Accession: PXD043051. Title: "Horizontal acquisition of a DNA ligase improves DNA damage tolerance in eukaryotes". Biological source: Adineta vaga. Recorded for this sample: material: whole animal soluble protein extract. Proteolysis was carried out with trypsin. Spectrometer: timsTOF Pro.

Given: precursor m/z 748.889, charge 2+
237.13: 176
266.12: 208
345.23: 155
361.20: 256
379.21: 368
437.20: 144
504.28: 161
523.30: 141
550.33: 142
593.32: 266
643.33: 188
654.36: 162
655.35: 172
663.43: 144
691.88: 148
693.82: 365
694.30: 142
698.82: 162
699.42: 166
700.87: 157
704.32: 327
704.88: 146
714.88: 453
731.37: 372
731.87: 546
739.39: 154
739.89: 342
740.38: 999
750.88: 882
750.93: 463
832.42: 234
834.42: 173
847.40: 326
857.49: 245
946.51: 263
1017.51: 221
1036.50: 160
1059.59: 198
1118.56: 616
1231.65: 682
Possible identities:
* HQLTC[Carbamidomethyl]NGVLEGIR	probable, 90%
Formula: C62H105N21O20S
Monoisotopic mass: 1495.7565 Da
Share of listed intensity explained: 35%
Bond coverage: 5 of 12
Stretches of unproven order: H1-Q2, N6-E10, G11-R13
Peak labels:
| m/z | ion |
|---|---|
| 266.12 | b2 |
| 345.23 | y3 |
| 361.20 | b3-H2O |
| 379.21 | b3 |
| 739.89 | p-H2O 2+ |
| 740.38 | p-NH3 2+ |
| 857.49 | y8 |
| 1017.51 | y9 |
| 1118.56 | y10 |
| 1231.65 | y11 |